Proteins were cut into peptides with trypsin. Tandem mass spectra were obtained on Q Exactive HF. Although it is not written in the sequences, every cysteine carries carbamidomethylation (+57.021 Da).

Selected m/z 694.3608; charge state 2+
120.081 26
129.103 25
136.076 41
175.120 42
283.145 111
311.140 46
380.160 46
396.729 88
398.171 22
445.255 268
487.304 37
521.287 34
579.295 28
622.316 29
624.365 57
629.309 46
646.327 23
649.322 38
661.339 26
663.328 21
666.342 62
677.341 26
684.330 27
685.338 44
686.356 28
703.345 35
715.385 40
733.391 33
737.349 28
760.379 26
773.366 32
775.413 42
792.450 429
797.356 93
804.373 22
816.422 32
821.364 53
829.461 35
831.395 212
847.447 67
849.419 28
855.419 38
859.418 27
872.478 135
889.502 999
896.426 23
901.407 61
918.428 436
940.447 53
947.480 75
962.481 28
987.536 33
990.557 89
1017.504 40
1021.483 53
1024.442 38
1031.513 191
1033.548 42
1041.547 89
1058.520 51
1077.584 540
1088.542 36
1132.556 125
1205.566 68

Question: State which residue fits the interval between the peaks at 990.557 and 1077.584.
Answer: The step is 87.027; serine (S) has residue mass 87.032 and matches it.

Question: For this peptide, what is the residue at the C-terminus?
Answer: Arginine [R].

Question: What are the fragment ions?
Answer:
imm F 120.081
imm Y 136.076
y_1 175.120
a_2 283.145
b_2 311.140
b_3-18 380.160
y_7^2+ 396.729
b_3 398.171
y_8^2+ 445.255
y_4 487.304
y_5 624.365
y_7 792.450
y_8-17 872.478
y_8 889.502
y_9 990.557
y_10 1077.584

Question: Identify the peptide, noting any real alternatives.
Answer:
1. FYSTPPAHALQR (prob. 99%)

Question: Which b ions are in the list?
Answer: b2 and b3.